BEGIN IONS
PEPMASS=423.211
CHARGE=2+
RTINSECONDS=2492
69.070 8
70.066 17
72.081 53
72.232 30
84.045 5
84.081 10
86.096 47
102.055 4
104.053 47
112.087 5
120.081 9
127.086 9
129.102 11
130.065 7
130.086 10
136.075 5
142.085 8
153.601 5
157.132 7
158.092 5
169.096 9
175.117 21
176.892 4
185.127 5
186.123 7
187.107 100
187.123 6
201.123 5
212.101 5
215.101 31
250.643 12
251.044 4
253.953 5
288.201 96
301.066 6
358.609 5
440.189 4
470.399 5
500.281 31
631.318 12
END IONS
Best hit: DVMPDLR
Probability: 90%
Next best: none close
Modifications: none; Calculated mass: 844.4113 Da; Matched intensity: 70%; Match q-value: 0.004; Protein: Plastocyanin-like domain-containing protein (NITMOv2_3660, A0A0K2GHG0); Protein positions: 544-550; Cleavage: one end was not made by the enzyme; Stretches of unproven order: D1-V2, P4-D5
Peak labels:
  70.066 immonium P
  72.081 immonium V
  86.096 immonium L/I
  104.053 immonium M
  112.087 immonium R-NH3
  158.092 y1-NH3
  175.117 y1
  187.107 a2
  215.101 b2
  250.643 y4(2+)
  288.201 y2
  500.281 y4
  631.318 y5

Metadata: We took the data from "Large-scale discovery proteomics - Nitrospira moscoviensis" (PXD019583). Derived from Nitrospira moscoviensis. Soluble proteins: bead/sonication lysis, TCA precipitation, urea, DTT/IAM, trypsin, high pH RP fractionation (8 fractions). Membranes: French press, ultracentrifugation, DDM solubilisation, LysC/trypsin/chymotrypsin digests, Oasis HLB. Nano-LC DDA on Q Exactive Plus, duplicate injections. Sample conditions: run type: fraction series; strain: M-1; genome: NZ_CP011801.1; material: cells; medium: NOB mineral salts medium with nitrite; setting: membrane bioreactor, steady state; extract: soluble protein fraction, high pH reversed-phase fractionated; fraction: high pH fraction 2. The digesting enzyme was trypsin.